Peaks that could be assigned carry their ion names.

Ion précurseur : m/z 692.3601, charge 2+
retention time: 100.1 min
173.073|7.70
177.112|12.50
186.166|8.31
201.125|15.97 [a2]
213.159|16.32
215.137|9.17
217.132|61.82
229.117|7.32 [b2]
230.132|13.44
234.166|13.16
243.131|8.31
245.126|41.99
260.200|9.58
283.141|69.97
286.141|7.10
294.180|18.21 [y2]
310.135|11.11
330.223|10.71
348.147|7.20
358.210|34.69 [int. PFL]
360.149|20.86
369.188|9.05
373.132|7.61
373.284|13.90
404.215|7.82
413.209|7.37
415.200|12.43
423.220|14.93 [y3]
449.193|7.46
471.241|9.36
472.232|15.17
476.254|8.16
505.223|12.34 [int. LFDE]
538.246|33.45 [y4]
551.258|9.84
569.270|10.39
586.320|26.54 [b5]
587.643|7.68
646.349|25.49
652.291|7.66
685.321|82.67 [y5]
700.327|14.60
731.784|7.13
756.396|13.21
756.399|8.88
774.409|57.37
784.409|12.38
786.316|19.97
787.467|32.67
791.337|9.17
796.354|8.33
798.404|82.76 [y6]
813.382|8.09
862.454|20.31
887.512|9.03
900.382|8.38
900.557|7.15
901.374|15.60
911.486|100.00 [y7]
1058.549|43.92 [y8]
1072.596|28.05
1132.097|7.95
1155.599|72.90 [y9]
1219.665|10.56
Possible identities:
#1 LDPFLLFDEFK 0.99
Chemical formula: C69H98N12O18
Calculated monoisotopic mass: 1382.7122 Da
Precursor error: -4.7 ppm
Matched intensity: 41%
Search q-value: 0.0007
Neutral mass: 1382.706 Da
Residues whose order the peaks leave open: L1-D2, F10-K11

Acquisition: Sample from Rattus norvegicus. The sample: strain: Sprague-Dawley; material: liver tissue. The protease used was trypsin. Data were collected on impact II.